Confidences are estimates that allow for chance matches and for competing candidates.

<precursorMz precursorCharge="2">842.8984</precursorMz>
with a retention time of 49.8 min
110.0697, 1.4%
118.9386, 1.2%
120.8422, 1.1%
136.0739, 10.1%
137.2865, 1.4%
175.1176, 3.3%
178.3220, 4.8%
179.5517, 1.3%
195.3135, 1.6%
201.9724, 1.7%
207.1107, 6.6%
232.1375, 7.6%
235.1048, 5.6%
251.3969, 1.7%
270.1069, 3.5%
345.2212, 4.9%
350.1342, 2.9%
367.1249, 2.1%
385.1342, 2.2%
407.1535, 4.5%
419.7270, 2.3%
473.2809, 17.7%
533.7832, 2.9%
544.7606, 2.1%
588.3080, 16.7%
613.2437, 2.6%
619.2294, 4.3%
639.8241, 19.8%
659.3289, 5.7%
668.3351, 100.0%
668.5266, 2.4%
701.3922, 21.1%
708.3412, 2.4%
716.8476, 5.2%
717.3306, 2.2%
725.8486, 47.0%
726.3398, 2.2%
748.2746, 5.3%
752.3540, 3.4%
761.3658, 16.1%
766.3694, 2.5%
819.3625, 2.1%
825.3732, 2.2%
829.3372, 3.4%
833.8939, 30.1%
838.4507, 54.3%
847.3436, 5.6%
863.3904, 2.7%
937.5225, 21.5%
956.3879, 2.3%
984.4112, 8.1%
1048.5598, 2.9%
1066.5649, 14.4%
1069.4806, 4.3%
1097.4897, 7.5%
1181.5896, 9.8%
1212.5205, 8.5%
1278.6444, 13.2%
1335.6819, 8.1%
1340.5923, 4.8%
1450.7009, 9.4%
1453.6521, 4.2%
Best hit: YADGPDEVHLDQLGR [high]
Chemical formula: C72H109N21O26
Mass error: -1.8 ppm
Bonds covered: 14 of 14
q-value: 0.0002
Precursor neutral mass: 1683.782 Da
Stretches of unproven order: none
Annotated peaks:
m/z 110.0697: imm. H
m/z 136.0739: imm. Y
m/z 175.1176: y1
m/z 207.1107: a2
m/z 232.1375: y2
m/z 235.1048: b2
m/z 270.1069: internal DGP
m/z 345.2212: y3
m/z 350.1342: b3
m/z 385.1342: internal DGPD
m/z 407.1535: b4
m/z 419.7270: y7 2+
m/z 473.2809: y4
m/z 533.7832: y9 2+
m/z 588.3080: y5
m/z 619.2294: b6
m/z 639.8241: y11 2+
m/z 659.3289: y12-H2O 2+
m/z 668.3351: y12 2+
m/z 701.3922: y6
m/z 716.8476: y13-H2O 2+
m/z 717.3306: y13-NH3 2+
m/z 725.8486: y13 2+
m/z 748.2746: b7
m/z 752.3540: y14-H2O 2+
m/z 761.3658: y14 2+
m/z 829.3372: b8-H2O
m/z 833.8939: precursor-H2O 2+
m/z 838.4507: y7
m/z 847.3436: b8
m/z 937.5225: y8
m/z 984.4112: b9
m/z 1048.5598: y9-H2O
m/z 1066.5649: y9
m/z 1097.4897: b10
m/z 1181.5896: y10
m/z 1212.5205: b11
m/z 1278.6444: y11
m/z 1335.6819: y12
m/z 1340.5923: b12
m/z 1450.7009: y13
m/z 1453.6521: b13

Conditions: Species listed for the study: Yarrowia lipolytica and Rhodotorula toruloides. Recorded for this sample: strain: IFO0880; material: cells; method: label-free data-dependent acquisition, Orbitrap Fusion Lumos. Digestion protease: trypsin. MS2 fragmentation method: HCD.